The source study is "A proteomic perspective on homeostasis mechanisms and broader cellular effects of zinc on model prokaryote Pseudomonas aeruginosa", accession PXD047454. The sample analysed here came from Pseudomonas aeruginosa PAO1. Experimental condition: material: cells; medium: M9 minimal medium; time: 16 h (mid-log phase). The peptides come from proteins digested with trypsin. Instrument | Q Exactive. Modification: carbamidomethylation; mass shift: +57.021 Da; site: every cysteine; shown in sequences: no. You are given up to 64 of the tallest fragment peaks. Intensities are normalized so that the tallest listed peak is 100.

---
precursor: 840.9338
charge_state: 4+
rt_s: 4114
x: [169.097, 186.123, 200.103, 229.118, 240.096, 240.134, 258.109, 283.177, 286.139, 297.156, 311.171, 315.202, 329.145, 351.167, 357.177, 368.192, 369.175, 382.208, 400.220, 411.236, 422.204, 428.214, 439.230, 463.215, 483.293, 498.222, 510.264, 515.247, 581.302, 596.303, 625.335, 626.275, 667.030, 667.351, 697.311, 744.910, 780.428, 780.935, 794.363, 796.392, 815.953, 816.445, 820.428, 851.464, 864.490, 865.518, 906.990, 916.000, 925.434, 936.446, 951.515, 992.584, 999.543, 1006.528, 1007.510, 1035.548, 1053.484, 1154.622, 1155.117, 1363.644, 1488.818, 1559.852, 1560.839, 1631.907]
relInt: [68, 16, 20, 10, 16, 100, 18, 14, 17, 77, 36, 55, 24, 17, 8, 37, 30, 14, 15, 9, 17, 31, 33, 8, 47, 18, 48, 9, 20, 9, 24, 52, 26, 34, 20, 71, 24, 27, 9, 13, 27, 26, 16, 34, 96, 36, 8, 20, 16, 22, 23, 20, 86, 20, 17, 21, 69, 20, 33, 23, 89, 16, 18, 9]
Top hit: VEGAAPAAEEQPAAAPAQAAAPAAEQKPAAAAPAPAK
P(correct): 99%
Theoretical neutral mass: 3359.7110 Da
Precursor error: -1.5 ppm
Protein match: Dihydrolipoyllysine-residue acetyltransferase component of pyruvate dehydrogenase complex (aceF, Q59638)
Protein's organism: Pseudomonas aeruginosa
Order not shown by the fragments: V1-E2, P6-A7, A8-E9, P12-A15, P16-Q18, P22-Q26, P28-A32, P33-A34, P35-K37
Identified fragments: [(169.097, "internal-AP"), (200.103, "internal-AQ"), (229.118, "b2"), (240.096, "internal-EQ-H2O"), (240.134, "internal-AAP"), (258.109, "internal-EQ"), (286.139, "b3"), (297.156, "internal-QPA"), (311.171, "internal-AAPA"), (315.202, "y3"), (329.145, "internal-AEQ"), (357.177, "b4"), (368.192, "internal-QPAA"), (369.175, "internal-PAAE"), (382.208, "internal-PAAAA"), (400.220, "a5"), (428.214, "b5"), (439.230, "internal-PAQAA"), (483.293, "y5"), (498.222, "internal-PAAEE"), (510.264, "internal-PAQAAA"), (596.303, "b7"), (626.275, "internal-PAAEEQ"), (744.910, "y16++"), (780.428, "y17++"), (780.935, "y17++ M+1"), (796.392, "b9"), (815.953, "y18++"), (851.464, "y19++"), (864.490, "y10"), (906.990, "y20-NH3++"), (925.434, "b10"), (992.584, "y11"), (999.543, "y22++"), (1053.484, "b11"), (1154.622, "y26++"), (1155.117, "y26++ M+1"), (1363.644, "b15"), (1488.818, "y16"), (1559.852, "y17")]